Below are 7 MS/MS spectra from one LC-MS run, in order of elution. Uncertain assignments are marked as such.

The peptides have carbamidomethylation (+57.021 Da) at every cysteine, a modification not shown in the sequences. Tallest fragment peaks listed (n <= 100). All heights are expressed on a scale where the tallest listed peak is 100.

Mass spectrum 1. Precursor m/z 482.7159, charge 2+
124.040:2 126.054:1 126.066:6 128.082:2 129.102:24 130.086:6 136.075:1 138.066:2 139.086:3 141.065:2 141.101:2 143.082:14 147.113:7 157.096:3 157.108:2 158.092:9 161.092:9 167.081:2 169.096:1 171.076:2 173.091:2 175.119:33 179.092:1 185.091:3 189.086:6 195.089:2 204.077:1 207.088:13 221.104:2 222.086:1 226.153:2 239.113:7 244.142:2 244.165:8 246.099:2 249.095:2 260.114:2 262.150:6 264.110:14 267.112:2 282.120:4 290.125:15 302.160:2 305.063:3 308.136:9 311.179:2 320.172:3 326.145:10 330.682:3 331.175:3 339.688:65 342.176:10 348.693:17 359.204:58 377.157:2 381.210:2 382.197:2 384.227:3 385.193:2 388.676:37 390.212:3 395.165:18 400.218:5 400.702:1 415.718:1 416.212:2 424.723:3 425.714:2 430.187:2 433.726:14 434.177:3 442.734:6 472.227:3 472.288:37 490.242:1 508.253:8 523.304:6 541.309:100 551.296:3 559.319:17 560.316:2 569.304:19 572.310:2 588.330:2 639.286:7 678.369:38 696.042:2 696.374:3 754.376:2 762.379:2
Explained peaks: y1 +R (175.119) | y2 +S (262.150) | y3 +P (359.204) | y4 +L (472.288) | y5 +S[Phospho] (639.286) | y6++ +H (388.676) | b2 +ST (189.086) | b3 +H (326.145) | y1-H2O (157.108) | y1-NH3 (158.092) | y2-H2O (244.142) | y3-NH3 (342.176) | y5-H3PO4 (541.309) | y6-H3PO4 (678.369) | y6-H3PO4++ (339.688) | y7-H3PO4++ (390.212) | b2-H2O (171.076) | b3-H2O (308.136) | b4-H3PO4 (395.165) | b5-H3PO4 (508.253) | a2 (161.092) | prec-H3PO4++ (433.726) | int. PS-CO (157.096) | int. PS-H2O (167.081) | int. PS (185.091) | int. TH-H2O (221.104) | int. TH (239.113) | int. HS[Phospho] (305.063)
Sequences that fit:
  STHS[Phospho]LPSR (0.99)
Chemical formula: C36H62N13O16P; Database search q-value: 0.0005; Taxon: Mus musculus

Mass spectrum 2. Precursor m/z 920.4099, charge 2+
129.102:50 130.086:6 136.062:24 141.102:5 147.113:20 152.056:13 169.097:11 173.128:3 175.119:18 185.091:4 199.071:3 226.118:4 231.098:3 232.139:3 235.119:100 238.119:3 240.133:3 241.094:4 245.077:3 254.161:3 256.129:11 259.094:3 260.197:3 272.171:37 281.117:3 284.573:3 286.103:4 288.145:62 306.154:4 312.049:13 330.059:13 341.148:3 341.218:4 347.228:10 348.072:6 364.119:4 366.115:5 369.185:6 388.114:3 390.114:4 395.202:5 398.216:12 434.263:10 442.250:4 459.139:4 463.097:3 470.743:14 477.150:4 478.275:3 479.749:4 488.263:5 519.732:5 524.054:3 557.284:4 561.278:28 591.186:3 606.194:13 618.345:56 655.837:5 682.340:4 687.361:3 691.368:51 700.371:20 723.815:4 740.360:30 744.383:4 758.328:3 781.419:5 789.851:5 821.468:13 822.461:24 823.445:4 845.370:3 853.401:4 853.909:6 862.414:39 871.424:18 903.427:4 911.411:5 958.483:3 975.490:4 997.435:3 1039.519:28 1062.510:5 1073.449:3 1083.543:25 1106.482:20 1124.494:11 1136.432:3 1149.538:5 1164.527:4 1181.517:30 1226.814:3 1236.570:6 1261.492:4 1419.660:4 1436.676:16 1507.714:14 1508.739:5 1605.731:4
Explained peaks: y1 +K (147.113) | y2 +I (260.197) | y3 +S (347.228) | y4 +S (434.263) | y6 +PS (618.345) | y11 (1073.449) | b2 +HP (235.119) | b3 +A (306.154) | y1-H2O (129.102) | y1-NH3 (130.086) | y7-H3PO4 (687.361) | y8-H3PO4 (744.383) | y12-H3PO4 (1062.510) | y13-H3PO4 (1149.538) | y14-H3PO4 (1236.570) | y16-H3PO4 (1436.676) | y17-H3PO4 (1507.714) | b3-H2O (288.145) | b5-H2O (488.263) | b13-H3PO4 (1124.494) | prec-H3PO4++ (871.424) | int. PAS-H2O (238.119) | int. PAS (256.129)
Sequences that fit:
  HPASLSSSGSSGS[Phospho]PSSSIK (0.90)
  HPASLSSSGSS[Phospho]GSPSSSIK (0.05)
Chemical formula: C71H119N22O33P; Taxon: Mus musculus

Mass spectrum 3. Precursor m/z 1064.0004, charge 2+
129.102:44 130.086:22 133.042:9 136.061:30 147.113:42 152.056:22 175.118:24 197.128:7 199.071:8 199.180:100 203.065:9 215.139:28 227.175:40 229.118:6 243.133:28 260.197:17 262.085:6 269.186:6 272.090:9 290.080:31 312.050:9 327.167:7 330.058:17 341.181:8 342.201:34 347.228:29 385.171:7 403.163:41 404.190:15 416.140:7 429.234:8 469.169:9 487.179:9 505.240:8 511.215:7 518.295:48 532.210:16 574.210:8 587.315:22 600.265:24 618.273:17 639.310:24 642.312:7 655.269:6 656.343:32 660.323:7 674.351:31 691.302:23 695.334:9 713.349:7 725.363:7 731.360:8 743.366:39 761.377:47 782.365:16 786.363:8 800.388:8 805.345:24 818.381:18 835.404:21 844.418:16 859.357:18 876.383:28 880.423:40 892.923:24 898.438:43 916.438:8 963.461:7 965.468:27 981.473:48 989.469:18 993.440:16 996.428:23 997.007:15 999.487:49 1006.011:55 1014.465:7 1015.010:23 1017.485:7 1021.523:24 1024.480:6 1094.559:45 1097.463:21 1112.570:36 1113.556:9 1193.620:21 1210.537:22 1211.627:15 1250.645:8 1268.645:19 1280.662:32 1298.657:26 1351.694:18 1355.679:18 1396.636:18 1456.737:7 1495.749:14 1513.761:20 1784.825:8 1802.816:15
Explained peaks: y1 +K (147.113) | y2 +L (260.197) | y3 +S (347.228) | y5 +GN (518.295) | y8 +SSS[Phospho] (859.357) | y10 +TH (1097.463) | y11 +L (1210.537) | y13 +SV (1396.636) | b2 +LI (227.175) | b3 +D (342.201) | b4 +S (429.234) | b7 +SGS (660.323) | b8 +A (731.360) | b9 +S (818.381) | b13 (1268.645) | b14 +S (1355.679) | y1-H2O (129.102) | y1-NH3 (130.086) | y6-H3PO4 (587.315) | y7-H3PO4 (674.351) | y8-H3PO4 (761.377) | y9-H3PO4 (898.438) | y10-H3PO4 (999.487) | y11-H3PO4 (1112.570) | y12-H3PO4 (1211.627) | y13-H3PO4 (1298.657) | y15-H3PO4 (1456.737) | y16-H3PO4 (1513.761) | y18-H3PO4++ (844.418) | b7-H2O (642.312) | b8-H2O (713.349) | b9-H2O (800.388) | b13-H2O (1250.645) | a2 (199.180) | prec-H3PO4++ (1015.010) | int. LT-H2O (197.128) | int. DS (203.065) | int. LT (215.139) | int. ID (229.118)
Sequences that fit:
  LIDSSGSASVLTHSSS[Phospho]GNSLK (0.95)
  LIDSSGSASVLTHSS[Phospho]SGNSLK (0.05)
Chemical formula: C84H144N25O37P; Taxon: Mus musculus

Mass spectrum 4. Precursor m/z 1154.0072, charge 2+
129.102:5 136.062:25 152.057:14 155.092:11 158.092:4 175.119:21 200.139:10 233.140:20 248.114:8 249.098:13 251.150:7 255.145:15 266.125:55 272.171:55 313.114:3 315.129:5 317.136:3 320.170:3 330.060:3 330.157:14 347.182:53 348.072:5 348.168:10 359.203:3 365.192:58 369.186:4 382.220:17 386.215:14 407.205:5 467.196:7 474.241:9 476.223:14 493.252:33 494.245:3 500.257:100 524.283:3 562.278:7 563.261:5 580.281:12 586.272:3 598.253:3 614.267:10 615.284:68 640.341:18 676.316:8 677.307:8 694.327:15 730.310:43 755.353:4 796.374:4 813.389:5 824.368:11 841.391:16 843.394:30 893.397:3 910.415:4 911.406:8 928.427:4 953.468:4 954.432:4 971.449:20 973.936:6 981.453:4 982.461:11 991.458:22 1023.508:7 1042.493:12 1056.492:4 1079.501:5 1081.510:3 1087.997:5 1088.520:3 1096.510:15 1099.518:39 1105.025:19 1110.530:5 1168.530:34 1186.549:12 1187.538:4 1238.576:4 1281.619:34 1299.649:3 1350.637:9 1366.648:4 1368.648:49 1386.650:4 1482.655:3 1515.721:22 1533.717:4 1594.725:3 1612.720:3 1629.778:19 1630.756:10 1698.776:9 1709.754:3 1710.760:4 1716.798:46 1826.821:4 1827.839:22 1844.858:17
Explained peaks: y1 +R (175.119) | y2 +P (272.171) | y3 +N (386.215) | y4 +N (500.257) | y5 +D (615.284) | y6 +D (730.310) | y7 +I (843.394) | y8 +Q (971.449) | y9 +A (1042.493) | y10 +G (1099.518) | b3 +NLH (365.192) | b4 +Q (493.252) | b5 +S (580.281) | b6 +N (694.327) | b7 +F (841.391) | b8 +S (928.427) | y1-NH3 (158.092) | y2-NH3 (255.145) | y3-NH3 (369.186) | y5-NH3 (598.253) | y8-NH3 (954.432) | y10-H2O (1081.510) | y11-H3PO4 (1168.530) | y12-H3PO4 (1281.619) | y13-H3PO4 (1368.648) | y14-H3PO4 (1515.721) | y16-H3PO4 (1716.798) | y17-H3PO4 (1844.858) | y18-H3PO4++ (991.458) | b3-H2O (347.182) | b3-NH3 (348.168) | b4-NH3 (476.223) | b5-H2O (562.278) | b5-NH3 (563.261) | b6-H2O (676.316) | b7-NH3 (824.368) | b8-H2O (910.415) | b8-NH3 (911.406) | b9-H2O (1023.508) | b10-H3PO4 (1110.530) | b13-H3PO4 (1366.648) | a2 (200.139) | prec-H3PO4++ (1105.025) | int. LH (251.150) | int. HQ (266.125) | int. HQSN (467.196)
Sequences that fit:
  NLHQSNFSLS[Phospho]GAQIDDNNPR (0.99)
Chemical formula: C92H144N31O37P; Taxon: Mus musculus

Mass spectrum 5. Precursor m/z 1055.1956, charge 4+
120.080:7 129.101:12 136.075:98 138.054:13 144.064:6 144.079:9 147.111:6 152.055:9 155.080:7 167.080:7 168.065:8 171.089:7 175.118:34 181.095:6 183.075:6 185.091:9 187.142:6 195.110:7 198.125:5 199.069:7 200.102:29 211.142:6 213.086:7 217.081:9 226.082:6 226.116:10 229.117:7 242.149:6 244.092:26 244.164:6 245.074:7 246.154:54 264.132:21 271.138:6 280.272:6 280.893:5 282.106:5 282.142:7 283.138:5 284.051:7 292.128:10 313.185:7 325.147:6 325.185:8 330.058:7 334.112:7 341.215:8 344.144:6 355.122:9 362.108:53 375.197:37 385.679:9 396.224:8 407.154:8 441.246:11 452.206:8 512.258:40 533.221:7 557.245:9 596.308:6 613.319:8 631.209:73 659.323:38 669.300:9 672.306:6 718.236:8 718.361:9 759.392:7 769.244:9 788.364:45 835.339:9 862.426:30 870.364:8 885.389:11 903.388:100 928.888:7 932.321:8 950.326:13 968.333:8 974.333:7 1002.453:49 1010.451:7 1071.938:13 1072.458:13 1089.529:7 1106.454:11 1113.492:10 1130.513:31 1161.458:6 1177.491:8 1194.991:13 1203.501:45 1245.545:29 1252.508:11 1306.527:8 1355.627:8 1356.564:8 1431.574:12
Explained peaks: y1 +R (175.118) | y2 +A (246.154) | y3 +E (375.197) | y4 +H (512.258) | y5 +F (659.323) | y6 +E (788.364) | y7 +D (903.388) | y7++ (452.206) | y8 +V (1002.453) | y9 +Q (1130.513) | y10 +D (1245.545) | y18++ (1071.938) | y21++ +PPS[Phospho] (1252.508) | y21+++ (835.339) | b2 +AQ (200.102) | b3 +A (271.138) | b5 +GL (441.246) | b7 +TA (613.319) | b14 (1431.574) | y6-H2O++ (385.679) | y7-H2O (885.389) | y9-NH3 (1113.492) | y9-NH3++ (557.245) | y11-NH3 (1356.564) | y15-NH3++ (928.888) | y19-H3PO4++ (1106.454) | y21-H3PO4++ (1203.501) | b2-NH3 (183.075) | b7-NH3 (596.308) | int. PG (155.080) | int. PP (195.110) | int. TD-H2O (199.069) | int. LP (211.142) | int. TD (217.081) | int. EN-H2O (226.082) | int. DL (229.117) | int. AGL (242.149) | int. EN (244.092) | int. DE (245.074) | int. YQ-CO (264.132) | int. YQ (292.128) | int. DDL (344.144) | int. PPS[Phospho] (362.108) | int. YQD (407.154) | int. PPS[Phospho]PGD (631.209) | imm F (120.080) | imm Y (136.075)
Sequences that fit:
  AQAGLTATDENEDDLGLPPS[Phospho]PGDSSYYQDQVDEFHEAR (0.90)
Chemical formula: C175H258N47O73P; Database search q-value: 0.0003; Taxon: Mus musculus

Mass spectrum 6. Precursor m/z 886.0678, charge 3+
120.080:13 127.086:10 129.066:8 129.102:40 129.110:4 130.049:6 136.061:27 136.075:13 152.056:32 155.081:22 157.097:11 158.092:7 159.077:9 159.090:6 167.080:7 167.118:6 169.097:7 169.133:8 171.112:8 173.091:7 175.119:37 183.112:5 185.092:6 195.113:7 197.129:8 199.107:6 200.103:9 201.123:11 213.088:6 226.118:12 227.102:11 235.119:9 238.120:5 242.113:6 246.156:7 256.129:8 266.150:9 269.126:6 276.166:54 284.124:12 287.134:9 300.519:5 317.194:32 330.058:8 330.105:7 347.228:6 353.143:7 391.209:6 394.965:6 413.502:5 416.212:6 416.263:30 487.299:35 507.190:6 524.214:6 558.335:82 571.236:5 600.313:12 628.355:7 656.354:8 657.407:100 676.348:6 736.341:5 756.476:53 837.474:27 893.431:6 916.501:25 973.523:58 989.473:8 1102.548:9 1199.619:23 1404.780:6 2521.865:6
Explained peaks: y1 +R (175.119) | y2 +A (246.156) | y3 +A (317.194) | y4 +V (416.263) | y5 +A (487.299) | y6 +A (558.335) | y7 +V (657.407) | y8 +V (756.476) | y9 +C (916.501) | y10 +G (973.523) | y11 +E (1102.548) | y12 +P (1199.619) | y12++ (600.313) | b2 +GA (129.066) | b3 +A (200.103) | b4 +S (287.134) | y1-NH3 (158.092) | b4-H2O (269.126) | int. GP-CO (127.086) | int. GP (155.081) | int. AS (159.077) | int. VA (171.112) | int. LS-H2O (183.112) | int. PE-CO (199.107) | int. LS (201.123) | int. PE (227.102) | int. GPE (284.124) | int. TLSN (416.212)
Sequences that fit:
  GAASSTDS[Phospho]LDTLSNGPEGCVVAAVAAR (0.30)
  GAASSTDSLDTLS[Phospho]NGPEGCVVAAVAAR (0.30)
  GAASS[Phospho]TDSLDTLSNGPEGCVVAAVAAR (0.15)
  GAASSTDSLDT[Phospho]LSNGPEGCVVAAVAAR (0.10)
Taxon: Mus musculus

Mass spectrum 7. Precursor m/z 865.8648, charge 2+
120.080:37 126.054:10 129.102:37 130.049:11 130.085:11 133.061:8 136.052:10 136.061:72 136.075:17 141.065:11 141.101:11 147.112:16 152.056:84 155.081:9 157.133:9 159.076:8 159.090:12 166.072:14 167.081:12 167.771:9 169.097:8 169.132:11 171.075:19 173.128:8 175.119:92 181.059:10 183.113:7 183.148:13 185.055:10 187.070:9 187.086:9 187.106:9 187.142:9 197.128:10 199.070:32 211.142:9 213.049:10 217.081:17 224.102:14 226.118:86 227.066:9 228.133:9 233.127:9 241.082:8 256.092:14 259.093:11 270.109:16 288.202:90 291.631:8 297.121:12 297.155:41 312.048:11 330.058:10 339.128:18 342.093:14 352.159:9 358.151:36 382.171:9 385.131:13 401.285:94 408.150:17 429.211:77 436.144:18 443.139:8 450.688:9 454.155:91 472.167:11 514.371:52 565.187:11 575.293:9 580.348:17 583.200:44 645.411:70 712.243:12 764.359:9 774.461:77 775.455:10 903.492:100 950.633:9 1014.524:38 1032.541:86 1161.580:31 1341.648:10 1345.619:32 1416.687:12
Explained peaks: y1 +R (175.119) | y2 +L (288.202) | y3 +L (401.285) | y4 +L (514.371) | y5 +M (645.411) | y6 +E (774.461) | y7 +E (903.492) | y8 +E (1032.541) | y9 +E (1161.580) | b2 +ES (217.081) | y8-H2O (1014.524) | y11-H3PO4 (1345.619) | b2-H2O (199.070) | b3-H2O (270.109) | b5-H3PO4 (472.167) | int. SA-H2O (141.065) | int. SA (159.076) | int. EE-H2O (241.082) | int. EE (259.093)
Sequences that fit:
  ESAS[Phospho]DEEEEMLLLR (0.98)
Chemical formula: C67H112N17O32PS; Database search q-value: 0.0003

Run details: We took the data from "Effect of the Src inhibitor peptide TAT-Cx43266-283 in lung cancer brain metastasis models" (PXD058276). The sample material stems from Mus musculus. The peptides come from proteins digested with trypsin. The instrument was Q Exactive.